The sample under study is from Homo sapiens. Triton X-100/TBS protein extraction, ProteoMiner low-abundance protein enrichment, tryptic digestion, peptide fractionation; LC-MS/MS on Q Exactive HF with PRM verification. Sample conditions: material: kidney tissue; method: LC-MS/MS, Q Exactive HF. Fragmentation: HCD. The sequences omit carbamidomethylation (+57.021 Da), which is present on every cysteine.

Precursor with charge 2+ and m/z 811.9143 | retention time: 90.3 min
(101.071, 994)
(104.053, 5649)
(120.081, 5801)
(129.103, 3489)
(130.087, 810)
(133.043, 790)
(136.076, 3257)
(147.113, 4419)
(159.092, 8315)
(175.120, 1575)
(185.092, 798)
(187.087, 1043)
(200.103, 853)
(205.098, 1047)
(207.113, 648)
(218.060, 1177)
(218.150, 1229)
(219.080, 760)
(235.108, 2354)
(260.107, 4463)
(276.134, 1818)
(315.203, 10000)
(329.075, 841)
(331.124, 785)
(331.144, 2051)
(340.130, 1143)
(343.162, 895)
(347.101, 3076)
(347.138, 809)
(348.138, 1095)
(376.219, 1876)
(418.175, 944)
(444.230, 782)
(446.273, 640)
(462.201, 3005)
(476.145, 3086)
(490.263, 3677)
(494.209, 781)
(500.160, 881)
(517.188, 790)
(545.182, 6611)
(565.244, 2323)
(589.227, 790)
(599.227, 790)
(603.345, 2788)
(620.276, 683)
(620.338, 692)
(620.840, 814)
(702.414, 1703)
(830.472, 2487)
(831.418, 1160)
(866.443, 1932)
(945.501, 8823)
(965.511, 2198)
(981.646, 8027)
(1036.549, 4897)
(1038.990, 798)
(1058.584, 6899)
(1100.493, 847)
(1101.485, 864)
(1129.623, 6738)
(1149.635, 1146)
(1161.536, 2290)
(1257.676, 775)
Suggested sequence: FSMQAIDQVINSAAK (confidence 99%)
PTMs: none | Theoretical neutral mass: 1621.8134 Da | Mass error: +0.4 ppm | Intensity explained: 50% | Backbone bonds with an ion: 12 of 14 | Species: Homo sapiens | Neutral mass: 1621.814 Da | Order not shown by the fragments: F1-S2, S12-A13
Assignments:
(101.071, 994) [imm. Q]
(104.053, 5649) [imm. M]
(120.081, 5801) [imm. F]
(129.103, 3489) [y1-H2O]
(130.087, 810) [y1-NH3]
(133.043, 790) [n/a]
(136.076, 3257) [n/a]
(147.113, 4419) [y1]
(159.092, 8315) [n/a]
(175.120, 1575) [n/a]
(185.092, 798) [n/a]
(187.087, 1043) [n/a]
(200.103, 853) [internal-QA]
(205.098, 1047) [n/a]
(207.113, 648) [a2]
(218.060, 1177) [n/a]
(218.150, 1229) [y2]
(219.080, 760) [internal-SM]
(235.108, 2354) [b2]
(260.107, 4463) [internal-MQ]
(276.134, 1818) [n/a]
(315.203, 10000) [n/a]
(329.075, 841) [n/a]
(331.124, 785) [n/a]
(331.144, 2051) [internal-MQA]
(340.130, 1143) [n/a]
(343.162, 895) [internal-DQV]
(347.101, 3076) [n/a]
(347.138, 809) [internal-SMQ]
(348.138, 1095) [b3-H2O]
(376.219, 1876) [y4]
(418.175, 944) [internal-SMQA]
(444.230, 782) [internal-MQAI]
(446.273, 640) [n/a]
(462.201, 3005) [n/a]
(476.145, 3086) [n/a]
(490.263, 3677) [y5]
(494.209, 781) [b4]
(500.160, 881) [n/a]
(517.188, 790) [n/a]
(545.182, 6611) [n/a]
(565.244, 2323) [b5]
(589.227, 790) [n/a]
(599.227, 790) [n/a]
(603.345, 2788) [y6]
(620.276, 683) [n/a]
(620.338, 692) [y12-H2O++]
(620.840, 814) [y12-H2O++ 13C]
(702.414, 1703) [y7]
(830.472, 2487) [y8]
(831.418, 1160) [n/a]
(866.443, 1932) [n/a]
(945.501, 8823) [y9]
(965.511, 2198) [n/a]
(981.646, 8027) [n/a]
(1036.549, 4897) [n/a]
(1038.990, 798) [n/a]
(1058.584, 6899) [y10]
(1100.493, 847) [n/a]
(1101.485, 864) [n/a]
(1129.623, 6738) [y11]
(1149.635, 1146) [n/a]
(1161.536, 2290) [n/a]
(1257.676, 775) [y12]